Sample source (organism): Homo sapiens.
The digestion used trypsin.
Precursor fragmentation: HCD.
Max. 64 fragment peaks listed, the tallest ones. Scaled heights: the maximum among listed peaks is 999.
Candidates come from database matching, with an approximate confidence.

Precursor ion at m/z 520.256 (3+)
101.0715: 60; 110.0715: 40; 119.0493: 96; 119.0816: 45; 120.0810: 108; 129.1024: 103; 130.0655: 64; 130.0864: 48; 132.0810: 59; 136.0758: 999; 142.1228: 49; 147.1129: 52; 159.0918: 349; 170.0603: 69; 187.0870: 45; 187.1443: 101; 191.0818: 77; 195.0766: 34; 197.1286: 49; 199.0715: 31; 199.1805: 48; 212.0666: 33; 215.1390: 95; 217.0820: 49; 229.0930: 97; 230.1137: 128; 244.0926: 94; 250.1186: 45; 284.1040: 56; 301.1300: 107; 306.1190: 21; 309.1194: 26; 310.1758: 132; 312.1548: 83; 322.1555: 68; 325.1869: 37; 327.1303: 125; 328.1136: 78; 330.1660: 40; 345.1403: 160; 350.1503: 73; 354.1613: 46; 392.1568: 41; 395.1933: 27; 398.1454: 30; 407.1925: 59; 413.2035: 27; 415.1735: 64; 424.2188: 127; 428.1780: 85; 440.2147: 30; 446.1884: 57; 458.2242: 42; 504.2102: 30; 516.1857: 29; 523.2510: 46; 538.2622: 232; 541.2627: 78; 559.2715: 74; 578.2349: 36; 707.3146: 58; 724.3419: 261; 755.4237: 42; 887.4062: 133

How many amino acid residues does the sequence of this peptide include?
12 residues in total.

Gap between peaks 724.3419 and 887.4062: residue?
gap=163.0643; residue=tyrosine (Y); residue mass=163.0633

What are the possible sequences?
ITQDTLYWNNYK - very high

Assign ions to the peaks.
136.0758 is immonium Y, 159.0918 is immonium W, 724.3419 is y5, 538.2622 is y4, 345.1403 is internal TQD, 887.4062 is y6, 310.1758 is y2, 230.1137 is internal TQ, 424.2188 is y3, 327.1303 is internal TQD-H2O, 301.1300 is internal WN, 129.1024 is y1-H2O, 187.1443 is a2, 229.0930 is internal NN, 215.1390 is b2, 244.0926 is internal QD, 312.1548 is internal DTL-H2O, 541.2627 is b5-H2O, 559.2715 is b5, 350.1503 is internal YW, 322.1555 is internal YW-CO, 415.1735 is internal WNN, 101.0715 is immonium Q, 407.1925 is y3-NH3, 707.3146 is y5-NH3, 446.1884 is internal TQDT, 147.1129 is y1, 197.1286 is b2-H2O, 217.0820 is internal DT, 130.0864 is y1-NH3, 354.1613 is y5-NH3(2+), 458.2242 is b4, 392.1568 is internal NNY, 330.1660 is internal DTL, 325.1869 is b3-H2O, 578.2349 is internal YWNN, 199.0715 is internal DT-H2O, 440.2147 is b4-H2O

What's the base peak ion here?
That's immonium Y at m/z 136.0758, in other words the immonium ion of tyrosine.

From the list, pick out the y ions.
y1, y2, y3, y4, y5 and y6.